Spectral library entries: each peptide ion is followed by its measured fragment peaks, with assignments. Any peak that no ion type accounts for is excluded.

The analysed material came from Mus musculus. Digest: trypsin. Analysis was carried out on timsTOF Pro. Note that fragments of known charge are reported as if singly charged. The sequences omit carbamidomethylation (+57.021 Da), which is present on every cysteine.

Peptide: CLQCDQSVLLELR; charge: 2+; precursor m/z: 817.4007
246.127 (40) a_2; 417.239 (69) y_3; 530.329 (21) y_4; 562.201 (23) b_4; 643.407 (100) y_5; 672.340 (26) y_11-NH3^2; 742.473 (21) y_6; 892.323 (21) b_7
940.554 (18) y_8-NH3; 1055.568 (28) y_9-NH3; 1072.589 (45) y_9; 1215.598 (12) y_10-NH3; 1232.626 (55) y_10
Estimated probability: 0.99

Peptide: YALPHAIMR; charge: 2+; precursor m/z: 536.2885
207.113 (4) a_2; 235.106 (8) b_2; 314.167 (10) y_5^2; 362.690 (4) y_6^2; 402.216 (6) y_3-NH3; 419.235 (6) y_7^2; 472.268 (2) y_4-H2O; 490.277 (29) y_4
527.783 (4) parent-NH3^2; 627.338 (13) y_5; 707.367 (2) y_6-NH3; 724.386 (100) y_6; 837.475 (10) y_7; 908.510 (6) y_8
Estimated probability: 0.99